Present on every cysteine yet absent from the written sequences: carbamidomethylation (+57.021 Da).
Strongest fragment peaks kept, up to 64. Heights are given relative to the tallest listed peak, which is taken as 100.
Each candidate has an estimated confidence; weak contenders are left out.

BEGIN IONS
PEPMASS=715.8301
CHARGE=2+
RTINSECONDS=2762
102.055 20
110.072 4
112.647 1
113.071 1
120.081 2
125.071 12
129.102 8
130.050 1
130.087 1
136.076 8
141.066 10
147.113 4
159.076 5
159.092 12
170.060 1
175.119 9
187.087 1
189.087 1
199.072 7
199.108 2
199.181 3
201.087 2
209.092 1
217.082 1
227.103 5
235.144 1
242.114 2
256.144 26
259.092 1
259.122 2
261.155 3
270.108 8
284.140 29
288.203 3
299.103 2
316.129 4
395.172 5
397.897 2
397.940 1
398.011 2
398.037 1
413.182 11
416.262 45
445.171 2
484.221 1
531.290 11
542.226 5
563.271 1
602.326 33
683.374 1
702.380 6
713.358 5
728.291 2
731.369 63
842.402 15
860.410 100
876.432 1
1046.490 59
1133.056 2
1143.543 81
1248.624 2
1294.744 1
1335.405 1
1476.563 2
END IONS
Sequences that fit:
  ASEPWEEADGAIR (99%)
PTMs: none; Molecular formula: C61H91N17O23; Theoretical neutral mass: 1429.6474 Da; Precursor mass error: -1.2 ppm; Explained intensity: 88%; From protein: HEAT repeat protein (G4LVD2); Location: 556-568; Organism: Schistosoma mansoni
Matched peaks:
| m/z | ion |
|---|---|
| 175.12 | y1 |
| 288.20 | y2 |
| 416.26 | y4 |
| 531.29 | y5 |
| 602.33 | y6 |
| 731.37 | y7 |
| 860.41 | y8 |
| 1046.49 | y9 |
| 1143.54 | y10 |
| 159.08 | b2 |
| 713.36 | y7-H2O |
| 842.40 | y8-H2O |
| 563.27 | y10-H2O++ |
| 141.07 | b2-H2O |
| 270.11 | b3-H2O |
| 189.09 | int(SE-CO) |
| 199.07 | int(SE-H2O) |
| 199.11 | int(EP-CO) |
| 201.09 | int(EA) |
| 209.09 | int(EP-H2O) |
| 217.08 | int(SE) |
| 227.10 | int(EP) |
| 256.14 | int(PW-CO) |
| 259.09 | int(EE) |
| 284.14 | int(PW) |
| 316.13 | int(WE) |
| 395.17 | int(EPW-H2O) |
| 413.18 | int(EPW) |
| 445.17 | int(WEE) |
| 542.23 | int(EPWE) |
| 728.29 | int(PWEEAD) |
| 102.06 | imm E |
| 159.09 | imm W |

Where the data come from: Sample organism: Schistosoma mansoni. Digested with trypsin.